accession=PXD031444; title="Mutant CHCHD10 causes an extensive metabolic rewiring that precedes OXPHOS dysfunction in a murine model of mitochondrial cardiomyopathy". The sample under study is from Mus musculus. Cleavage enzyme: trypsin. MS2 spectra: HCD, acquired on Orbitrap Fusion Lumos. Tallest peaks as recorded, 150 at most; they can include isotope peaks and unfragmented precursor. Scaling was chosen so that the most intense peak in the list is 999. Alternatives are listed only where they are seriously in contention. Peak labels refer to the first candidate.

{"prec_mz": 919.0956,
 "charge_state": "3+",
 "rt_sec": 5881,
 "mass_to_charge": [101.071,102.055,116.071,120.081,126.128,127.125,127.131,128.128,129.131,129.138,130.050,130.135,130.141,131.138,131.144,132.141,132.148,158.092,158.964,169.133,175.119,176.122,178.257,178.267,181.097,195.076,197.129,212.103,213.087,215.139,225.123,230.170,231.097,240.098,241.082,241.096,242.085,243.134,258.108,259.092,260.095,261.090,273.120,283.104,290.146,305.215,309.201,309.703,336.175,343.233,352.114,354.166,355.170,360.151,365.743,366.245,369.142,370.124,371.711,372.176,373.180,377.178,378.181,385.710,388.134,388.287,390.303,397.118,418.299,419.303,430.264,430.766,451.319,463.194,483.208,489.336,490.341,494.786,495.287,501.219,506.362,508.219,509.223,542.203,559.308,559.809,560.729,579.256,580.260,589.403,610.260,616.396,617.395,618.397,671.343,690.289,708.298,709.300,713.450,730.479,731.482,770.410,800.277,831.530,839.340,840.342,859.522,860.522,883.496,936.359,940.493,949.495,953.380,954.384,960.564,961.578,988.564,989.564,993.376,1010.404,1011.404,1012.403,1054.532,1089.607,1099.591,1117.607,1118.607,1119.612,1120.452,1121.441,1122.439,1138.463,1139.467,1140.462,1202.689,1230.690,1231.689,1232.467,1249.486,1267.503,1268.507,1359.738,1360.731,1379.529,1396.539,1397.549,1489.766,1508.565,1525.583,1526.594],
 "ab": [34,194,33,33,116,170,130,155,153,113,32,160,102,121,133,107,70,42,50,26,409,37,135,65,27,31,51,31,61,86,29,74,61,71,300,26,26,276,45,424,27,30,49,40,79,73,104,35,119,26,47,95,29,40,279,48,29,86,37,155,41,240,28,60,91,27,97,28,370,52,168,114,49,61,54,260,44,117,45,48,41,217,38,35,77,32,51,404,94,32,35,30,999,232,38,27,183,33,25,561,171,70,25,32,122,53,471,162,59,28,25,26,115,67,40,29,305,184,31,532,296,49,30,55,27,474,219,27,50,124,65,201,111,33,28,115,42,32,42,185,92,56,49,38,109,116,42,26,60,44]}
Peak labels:
mz,ion
101.071,Imm-Q
102.055,Imm-E
126.128,reporter ion
127.125,reporter ion
127.131,reporter ion
128.128,reporter ion
129.131,reporter ion
129.138,reporter ion
130.135,reporter ion
130.141,reporter ion
131.138,reporter ion
131.144,reporter ion
132.141,reporter ion
132.148,reporter ion
158.092,y(1)-NH3
175.119,y(1)
176.122,y(1) iso1
215.139,internal LE-CO
225.123,internal LE-H2O
231.097,internal EE-CO
240.098,internal EQ-H2O
241.082,internal EE-H2O
242.085,internal EE-H2O iso1
243.134,internal LE
258.108,internal EQ
259.092,internal EE
260.095,internal EE iso1
261.090,internal ME
273.120,y(2)-NH3
290.146,y(2)
305.215,cleaved tag
354.166,internal LEE-H2O
355.170,internal LEE-H2O iso1
360.151,y(3)-NH3
370.124,internal EEE-H2O
372.176,internal LEE
373.180,internal LEE iso1
377.178,y(3)
378.181,y(3) iso1
388.134,internal EEE
390.303,a(1)
418.299,b(1)
419.303,b(1) iso1
489.336,b(2)
490.341,b(2) iso1
501.219,internal LEEE
508.219,y(4)
509.223,y(4) iso1
560.729,y(10)-H2O²⁺
579.256,y(5)
580.260,y(5) iso1
589.403,a(3)
617.395,b(3)
618.397,b(3) iso1
690.289,y(6)-H2O
708.298,y(6)
709.300,y(6) iso1
713.450,b(4)-NH3
730.479,b(4)
731.482,b(4) iso1
831.530,a(5)
839.340,y(7)
840.342,y(7) iso1
859.522,b(5)
860.522,b(5) iso1
936.359,y(8)-NH3
953.380,y(8)
954.384,y(8) iso1
960.564,a(6)
988.564,b(6)
989.564,b(6) iso1
993.376,y(9)-NH3
1010.404,y(9)
1011.404,y(9) iso1
1012.403,y(9) iso2
1089.607,a(7)
1099.591,b(7)-H2O
1117.607,b(7)
1118.607,b(7) iso1
1119.612,b(7) iso2
1120.452,y(10)-H2O
1121.441,y(10)-NH3
1122.439,y(10)-NH3 iso1
1138.463,y(10)
1139.467,y(10) iso1
1140.462,y(10) iso2
1202.689,a(8)
1230.690,b(8)
1231.689,b(8) iso1
1249.486,y(11)-H2O
1267.503,y(11)
1268.507,y(11) iso1
1359.738,b(9)
1360.731,b(9) iso1
1379.529,y(12)-NH3
1396.539,y(12)
1397.549,y(12) iso1
1508.565,y(13)-NH3
1525.583,y(13)
1526.594,y(13) iso1
Top hit: (tmtpro)-IAQLEEELEEEQGNMEAMSDR 0.99
Modifications: a TMTpro tag on the N-terminus | Elemental formula: C106[13C]7H184N28[15N]2O45S2 | Calculated monoisotopic mass: 2754.2649 Da | Precursor error: +0.0 ppm | Explained intensity: 83% | Backbone bonds with an ion: 20 of 20 | Protein's organism: Mus musculus | Residues whose order the peaks leave open: none
Further peaks fit a co-eluting peptide: (tmtpro)-HNDVIPTMAQGVTEYK(tmtpro)ESFGVDPVTSQNVQYFLDR, charge 5, m/z 919.47; its peaks: b(3) 671.343, b(4) 770.410, b(5) 883.496, y(7) 940.493, y(8) 1054.532